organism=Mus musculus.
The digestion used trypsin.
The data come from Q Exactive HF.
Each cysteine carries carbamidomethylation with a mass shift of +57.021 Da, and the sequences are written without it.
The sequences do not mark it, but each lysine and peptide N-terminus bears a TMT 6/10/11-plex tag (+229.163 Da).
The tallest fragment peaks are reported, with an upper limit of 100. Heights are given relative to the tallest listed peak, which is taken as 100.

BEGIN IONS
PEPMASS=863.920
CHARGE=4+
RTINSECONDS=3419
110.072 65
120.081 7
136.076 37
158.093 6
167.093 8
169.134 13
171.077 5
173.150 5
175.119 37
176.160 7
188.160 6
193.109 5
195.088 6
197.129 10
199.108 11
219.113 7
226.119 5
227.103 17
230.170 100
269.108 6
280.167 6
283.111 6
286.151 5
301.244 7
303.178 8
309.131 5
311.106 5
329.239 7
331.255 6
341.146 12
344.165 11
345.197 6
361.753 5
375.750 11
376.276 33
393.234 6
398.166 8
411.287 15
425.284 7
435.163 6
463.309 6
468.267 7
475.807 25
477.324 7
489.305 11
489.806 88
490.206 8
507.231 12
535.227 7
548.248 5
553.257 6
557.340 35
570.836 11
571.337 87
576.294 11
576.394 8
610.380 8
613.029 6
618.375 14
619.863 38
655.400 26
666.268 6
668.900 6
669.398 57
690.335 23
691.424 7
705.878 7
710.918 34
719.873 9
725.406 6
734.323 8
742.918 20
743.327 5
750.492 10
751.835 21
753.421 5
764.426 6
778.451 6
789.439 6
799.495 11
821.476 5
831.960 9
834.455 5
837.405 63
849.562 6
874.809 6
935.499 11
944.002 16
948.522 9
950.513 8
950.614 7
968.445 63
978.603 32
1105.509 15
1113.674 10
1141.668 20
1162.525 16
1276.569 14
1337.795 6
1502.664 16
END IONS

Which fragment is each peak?
| m/z | ion |
|---|---|
| 110.07 | imm. H |
| 120.08 | imm. F |
| 136.08 | imm. Y |
| 158.09 | y1-NH3 |
| 167.09 | GH-CO internal |
| 169.13 | PV-CO internal |
| 175.12 | y1 |
| 195.09 | GH internal |
| 197.13 | PV internal |
| 199.11 | PE-CO internal |
| 227.10 | PE internal |
| 230.17 | whole tag |
| 269.11 | HM internal |
| 283.11 | M(ox)Y-CO internal |
| 286.15 | y2-NH3 |
| 303.18 | y2 |
| 309.13 | NGH internal |
| 311.11 | M(ox)Y internal |
| 341.15 | PEN internal |
| 344.17 | PVM(ox) internal |
| 375.75 | b2^2+ |
| 393.23 | b1 |
| 398.17 | PENG internal |
| 425.28 | b3^2+ |
| 489.81 | b4^2+ |
| 507.23 | YPVM(ox) internal |
| 535.23 | PENGH internal |
| 553.26 | y8^2+ |
| 571.34 | b5^2+ |
| 576.29 | y4 |
| 619.86 | b6^2+ |
| 666.27 | PENGHM internal |
| 669.40 | b7^2+ |
| 690.34 | y5 |
| 742.92 | b8^2+ |
| 743.33 | y12-NH3^2+ |
| 750.49 | b2 |
| 751.84 | y12^2+ |
| 837.41 | y6 |
| 849.56 | b3 |
| 950.61 | a4 |
| 968.45 | y7 |
| 978.60 | b4 |
| 1105.51 | y8 |
| 1113.67 | a5 |
| 1141.67 | b5 |
| 1162.53 | y9 |
| 1276.57 | y10 |
| 1337.80 | b7 |
| 1502.66 | y12 |

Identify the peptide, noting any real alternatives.
YKVEYPVM(ox)YSTDPENGHMFNCIQR (near certain, 99%)